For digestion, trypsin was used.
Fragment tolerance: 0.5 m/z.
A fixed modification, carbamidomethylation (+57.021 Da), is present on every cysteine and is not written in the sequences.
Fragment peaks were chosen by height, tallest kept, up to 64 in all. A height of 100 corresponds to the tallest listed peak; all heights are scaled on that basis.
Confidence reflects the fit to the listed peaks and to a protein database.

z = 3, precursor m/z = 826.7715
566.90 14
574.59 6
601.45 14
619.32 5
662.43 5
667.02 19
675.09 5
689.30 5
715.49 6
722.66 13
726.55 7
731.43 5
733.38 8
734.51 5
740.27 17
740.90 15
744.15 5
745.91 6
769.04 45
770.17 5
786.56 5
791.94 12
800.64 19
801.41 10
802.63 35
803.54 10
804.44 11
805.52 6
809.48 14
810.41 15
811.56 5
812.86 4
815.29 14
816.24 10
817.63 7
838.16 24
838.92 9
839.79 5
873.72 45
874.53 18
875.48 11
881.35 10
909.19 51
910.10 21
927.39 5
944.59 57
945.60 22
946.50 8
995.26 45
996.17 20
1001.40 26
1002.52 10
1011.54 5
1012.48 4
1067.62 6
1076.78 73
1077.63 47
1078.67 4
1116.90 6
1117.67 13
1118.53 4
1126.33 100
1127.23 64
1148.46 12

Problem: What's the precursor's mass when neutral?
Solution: Using (m/z − 1.00728) × 3, the mass is 2477.293 Da.

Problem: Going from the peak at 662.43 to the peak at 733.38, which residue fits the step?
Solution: Here the gap is 70.95, a match for alanine (A) with its residue mass of 71.04.

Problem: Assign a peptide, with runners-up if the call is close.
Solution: VQVYTAAAACSPLSLEKPLFGQK
P(correct): 99%

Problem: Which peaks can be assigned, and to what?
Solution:
m/z 601.45: b12-H2O²⁺
m/z 662.43: b6
m/z 667.02: b13²⁺
m/z 689.30: y6
m/z 722.66: y13²⁺
m/z 733.38: b7
m/z 734.51: b7 isotope
m/z 802.63: y14²⁺
m/z 804.44: b8
m/z 805.52: b8 isotope
m/z 817.63: y7
m/z 838.16: y15²⁺
m/z 873.72: y16²⁺
m/z 909.19: y17²⁺
m/z 995.26: y19²⁺
m/z 1076.78: y20²⁺
m/z 1126.33: y21²⁺

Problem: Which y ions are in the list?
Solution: y6, y7, y13, y14, y15, y16, y17, y19, y20 and y21.

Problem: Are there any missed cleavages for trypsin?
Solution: No.

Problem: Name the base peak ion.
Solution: mz=1126.33; ion=y21²⁺; description=the last 21 residues (VYTAAAACSPLSLEKPLFGQK), charge 2+